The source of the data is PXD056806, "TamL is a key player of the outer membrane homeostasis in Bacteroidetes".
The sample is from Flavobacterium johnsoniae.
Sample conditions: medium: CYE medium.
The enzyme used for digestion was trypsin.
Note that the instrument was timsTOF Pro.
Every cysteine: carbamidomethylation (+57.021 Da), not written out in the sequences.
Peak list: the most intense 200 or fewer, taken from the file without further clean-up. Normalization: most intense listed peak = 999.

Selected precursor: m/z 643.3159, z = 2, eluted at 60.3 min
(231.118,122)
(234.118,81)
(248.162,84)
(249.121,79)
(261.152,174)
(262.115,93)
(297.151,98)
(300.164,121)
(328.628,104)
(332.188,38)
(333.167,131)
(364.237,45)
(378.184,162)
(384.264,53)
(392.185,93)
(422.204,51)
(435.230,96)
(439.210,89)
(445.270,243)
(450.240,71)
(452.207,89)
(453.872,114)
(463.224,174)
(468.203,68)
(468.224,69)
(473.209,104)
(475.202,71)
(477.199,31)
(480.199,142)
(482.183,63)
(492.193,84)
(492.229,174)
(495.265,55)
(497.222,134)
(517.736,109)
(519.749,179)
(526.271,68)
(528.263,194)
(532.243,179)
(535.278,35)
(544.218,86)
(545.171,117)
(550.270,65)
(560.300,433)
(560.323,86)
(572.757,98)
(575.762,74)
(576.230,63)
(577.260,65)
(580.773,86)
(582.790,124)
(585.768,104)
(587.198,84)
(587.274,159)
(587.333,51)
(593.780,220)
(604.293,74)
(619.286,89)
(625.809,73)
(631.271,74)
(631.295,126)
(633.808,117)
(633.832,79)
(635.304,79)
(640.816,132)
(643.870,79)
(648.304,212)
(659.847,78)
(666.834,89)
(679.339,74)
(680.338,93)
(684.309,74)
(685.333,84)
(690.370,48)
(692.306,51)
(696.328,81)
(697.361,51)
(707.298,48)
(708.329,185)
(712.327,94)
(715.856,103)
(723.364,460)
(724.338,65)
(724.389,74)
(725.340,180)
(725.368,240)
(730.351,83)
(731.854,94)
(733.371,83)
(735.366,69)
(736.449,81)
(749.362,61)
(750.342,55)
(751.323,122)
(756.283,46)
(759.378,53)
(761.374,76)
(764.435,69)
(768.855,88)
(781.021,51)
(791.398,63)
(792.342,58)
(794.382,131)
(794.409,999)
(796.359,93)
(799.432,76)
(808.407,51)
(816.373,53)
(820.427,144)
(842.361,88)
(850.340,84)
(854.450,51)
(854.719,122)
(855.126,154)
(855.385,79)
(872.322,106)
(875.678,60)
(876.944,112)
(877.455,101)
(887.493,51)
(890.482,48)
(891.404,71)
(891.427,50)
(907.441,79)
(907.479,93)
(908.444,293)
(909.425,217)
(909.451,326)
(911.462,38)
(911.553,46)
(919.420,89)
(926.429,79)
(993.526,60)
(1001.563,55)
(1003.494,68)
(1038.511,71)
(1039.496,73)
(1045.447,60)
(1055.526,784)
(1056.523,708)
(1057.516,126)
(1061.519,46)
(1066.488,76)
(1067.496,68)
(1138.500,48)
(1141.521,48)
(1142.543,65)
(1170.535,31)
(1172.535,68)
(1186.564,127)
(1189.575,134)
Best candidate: VMFNAYDIANK (confidence 0.99)
Modifications: none
Molecular formula: C58H88N14O17S
Share of listed intensity explained: 35%
Species: Flavobacterium johnsoniae
Order not fixed by the main ion series: N10-K11
Peak labels: 231.118 (b2) | 261.152 (y2) | 332.188 (y3) | 378.184 (b3) | 445.270 (y4) | 475.202 (b4-NH3) | 492.229 (b4) | 519.749 (y9-NH3++) | 528.263 (y9++) | 560.300 (y5) | 593.780 (y10++) | 708.329 (b6-H2O) | 723.364 (y6) | 794.409 (y7) | 891.404 (y8-NH3) | 908.444 (y8) | 909.451 (y8 isotope) | 1055.526 (y9) | 1056.523 (y9 isotope) | 1186.564 (y10)